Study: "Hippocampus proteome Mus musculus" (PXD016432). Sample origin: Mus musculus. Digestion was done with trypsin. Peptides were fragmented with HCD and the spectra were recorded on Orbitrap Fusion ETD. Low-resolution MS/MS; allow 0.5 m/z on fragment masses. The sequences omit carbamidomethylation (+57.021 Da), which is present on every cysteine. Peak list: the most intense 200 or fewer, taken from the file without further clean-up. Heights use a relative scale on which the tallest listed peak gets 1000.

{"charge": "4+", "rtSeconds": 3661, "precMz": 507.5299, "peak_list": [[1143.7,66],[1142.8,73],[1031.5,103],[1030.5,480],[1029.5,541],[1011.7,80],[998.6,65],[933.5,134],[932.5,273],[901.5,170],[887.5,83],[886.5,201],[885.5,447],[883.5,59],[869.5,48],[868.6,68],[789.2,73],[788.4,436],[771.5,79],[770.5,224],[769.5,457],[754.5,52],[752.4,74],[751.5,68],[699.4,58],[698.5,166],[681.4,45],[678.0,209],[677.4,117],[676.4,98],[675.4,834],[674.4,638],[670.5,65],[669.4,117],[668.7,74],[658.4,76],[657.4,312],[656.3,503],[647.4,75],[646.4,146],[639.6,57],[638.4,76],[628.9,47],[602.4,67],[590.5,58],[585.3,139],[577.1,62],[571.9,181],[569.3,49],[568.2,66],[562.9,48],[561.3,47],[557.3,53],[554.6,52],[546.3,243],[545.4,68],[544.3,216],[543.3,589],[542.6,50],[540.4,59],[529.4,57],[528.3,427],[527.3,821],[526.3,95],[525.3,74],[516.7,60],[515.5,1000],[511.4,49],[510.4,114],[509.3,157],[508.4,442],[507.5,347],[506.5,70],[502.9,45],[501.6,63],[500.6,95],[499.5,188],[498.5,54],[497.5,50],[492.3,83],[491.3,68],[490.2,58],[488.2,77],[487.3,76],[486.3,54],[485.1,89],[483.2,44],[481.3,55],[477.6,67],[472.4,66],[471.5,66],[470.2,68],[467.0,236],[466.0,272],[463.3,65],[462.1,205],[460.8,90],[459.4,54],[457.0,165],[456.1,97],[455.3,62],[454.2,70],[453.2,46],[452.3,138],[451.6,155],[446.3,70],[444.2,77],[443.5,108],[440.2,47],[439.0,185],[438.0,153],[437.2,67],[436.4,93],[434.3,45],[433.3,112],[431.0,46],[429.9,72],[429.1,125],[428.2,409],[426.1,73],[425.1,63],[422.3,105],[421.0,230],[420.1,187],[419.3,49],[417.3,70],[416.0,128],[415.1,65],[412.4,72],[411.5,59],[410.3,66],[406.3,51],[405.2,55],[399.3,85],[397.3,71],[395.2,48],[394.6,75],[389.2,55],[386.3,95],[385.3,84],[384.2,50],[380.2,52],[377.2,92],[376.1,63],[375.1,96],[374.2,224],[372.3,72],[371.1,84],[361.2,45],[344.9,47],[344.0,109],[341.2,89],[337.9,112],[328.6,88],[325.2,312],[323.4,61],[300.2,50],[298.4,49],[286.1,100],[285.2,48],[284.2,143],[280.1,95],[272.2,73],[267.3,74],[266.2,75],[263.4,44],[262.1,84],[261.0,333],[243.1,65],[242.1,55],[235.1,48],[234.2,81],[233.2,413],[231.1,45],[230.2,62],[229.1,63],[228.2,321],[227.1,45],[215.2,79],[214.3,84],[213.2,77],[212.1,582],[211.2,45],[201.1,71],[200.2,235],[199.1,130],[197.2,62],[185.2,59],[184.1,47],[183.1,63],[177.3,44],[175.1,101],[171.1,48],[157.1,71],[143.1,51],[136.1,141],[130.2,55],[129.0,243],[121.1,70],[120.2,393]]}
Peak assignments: [(120.2, "Imm-F"), (136.1, "Imm-Y"), (242.1, "b2"), (284.2, "y2"), (371.1, "y3"), (385.3, "y7^2"), (386.3, "b7^2"), (428.2, "y4"), (429.1, "y4 isotope"), (443.5, "b8^2"), (515.5, "y9^2"), (527.3, "b5"), (543.3, "y5"), (544.3, "y5 isotope"), (571.9, "y10^2"), (646.4, "a6"), (656.3, "y6"), (674.4, "b6"), (677.4, "y12^2 or b12-18^2"), (769.5, "y7"), (770.5, "y7 isotope"), (885.5, "b8"), (886.5, "b8 isotope"), (932.5, "y8"), (933.5, "y8 isotope"), (998.6, "b9"), (1029.5, "y9")]
Best candidate: KLGLDFPNLPYLIDGSHK
Est. probability: 99%
Modified residues: none
Formula: C95H147N23O26
Share of listed intensity explained: 30%
Cleavages seen: 13 of 17
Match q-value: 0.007